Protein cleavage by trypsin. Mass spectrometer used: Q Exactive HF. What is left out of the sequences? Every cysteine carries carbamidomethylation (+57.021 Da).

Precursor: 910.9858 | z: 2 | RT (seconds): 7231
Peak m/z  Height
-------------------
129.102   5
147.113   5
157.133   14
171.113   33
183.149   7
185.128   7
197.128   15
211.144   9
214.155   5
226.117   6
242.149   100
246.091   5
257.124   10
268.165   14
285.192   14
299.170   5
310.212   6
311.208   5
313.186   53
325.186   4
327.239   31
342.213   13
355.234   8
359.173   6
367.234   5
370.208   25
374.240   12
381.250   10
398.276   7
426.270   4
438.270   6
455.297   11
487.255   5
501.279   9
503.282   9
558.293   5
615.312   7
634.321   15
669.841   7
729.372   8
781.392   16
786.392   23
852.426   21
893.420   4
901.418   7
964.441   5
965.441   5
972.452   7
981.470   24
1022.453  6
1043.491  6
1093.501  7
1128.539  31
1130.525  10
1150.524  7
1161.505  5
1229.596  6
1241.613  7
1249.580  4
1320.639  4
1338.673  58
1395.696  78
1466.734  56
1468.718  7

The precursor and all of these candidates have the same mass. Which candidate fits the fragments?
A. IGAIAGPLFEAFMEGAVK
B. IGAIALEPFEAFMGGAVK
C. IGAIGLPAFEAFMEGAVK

IGAIAGPLFEAFMEGAVK, option A. Series b and y, matched ions: 17 for A, 8 for B and 12 for C.

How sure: 99%
Assigned peaks: 129.102 = y1-H2O, 147.113 = y1, 157.133 = int. AI-CO, 171.113 = b2, 183.149 = int. PL-CO, 185.128 = int. AI, 211.144 = int. PL, 214.155 = a3, 226.117 = int. AGP, 242.149 = b3, 268.165 = int. GPL, 313.186 = int. GAIA, 327.239 = a4, 355.234 = b4, 374.240 = y4, 398.276 = a5, 426.270 = b5, 487.255 = int. PLFE, 503.282 = y5, 558.293 = int. PLFEA, 634.321 = y6, 669.841 = y12²⁺, 781.392 = y7, 852.426 = y8, 964.441 = y9-NH3, 965.441 = y9-NH3 iso1, 981.470 = y9, 1128.539 = y10, 1241.613 = y11, 1338.673 = y12, 1395.696 = y13, 1466.734 = y14